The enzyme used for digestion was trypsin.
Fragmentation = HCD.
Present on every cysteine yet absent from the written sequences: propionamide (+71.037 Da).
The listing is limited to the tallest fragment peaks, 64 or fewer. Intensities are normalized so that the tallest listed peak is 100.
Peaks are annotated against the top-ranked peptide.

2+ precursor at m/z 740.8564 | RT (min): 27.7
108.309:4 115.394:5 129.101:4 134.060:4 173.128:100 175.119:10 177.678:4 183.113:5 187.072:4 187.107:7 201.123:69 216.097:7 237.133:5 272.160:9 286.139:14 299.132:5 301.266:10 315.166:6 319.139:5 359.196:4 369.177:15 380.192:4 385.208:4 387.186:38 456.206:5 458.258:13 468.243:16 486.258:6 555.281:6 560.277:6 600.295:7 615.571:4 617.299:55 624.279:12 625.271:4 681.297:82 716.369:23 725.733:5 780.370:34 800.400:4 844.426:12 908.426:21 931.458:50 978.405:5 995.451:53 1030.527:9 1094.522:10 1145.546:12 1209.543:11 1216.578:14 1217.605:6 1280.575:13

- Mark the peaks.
  a2 = 173.128; y1 = 175.119; b2-18 = 183.113; int AD = 187.072; int VS = 187.107; b2 = 201.123; int SQ = 216.097; b3 = 272.160; int VAD = 286.139; int VSQ = 315.166; b4-18 = 369.177; int VADV = 385.208; b4 = 387.186; a5 = 458.258; b5-18 = 468.243; b5 = 486.258; b6-18 = 555.281; y6-64 = 560.277; y7-64 = 617.299; y6 = 624.279; y7 = 681.297; y8-64 = 716.369; y8 = 780.370; b8 = 800.400; y9-64 = 844.426; y9 = 908.426; y10-64 = 931.458; y10 = 995.451; y11-64 = 1030.527; y11 = 1094.522; y12-64 = 1145.546; y12 = 1209.543; y13 = 1280.575

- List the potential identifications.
  TVADVSQVGGGSTM(+15.99)R [secure, 99%]

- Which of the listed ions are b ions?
  b2, b3, b4, b5 and b8.

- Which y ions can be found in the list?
  y1, y6, y7, y8, y9, y10, y11, y12 and y13.

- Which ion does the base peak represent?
  m/z 173.128 is identified as a2, representing the first 2 residues (TV), charge 1+, minus CO.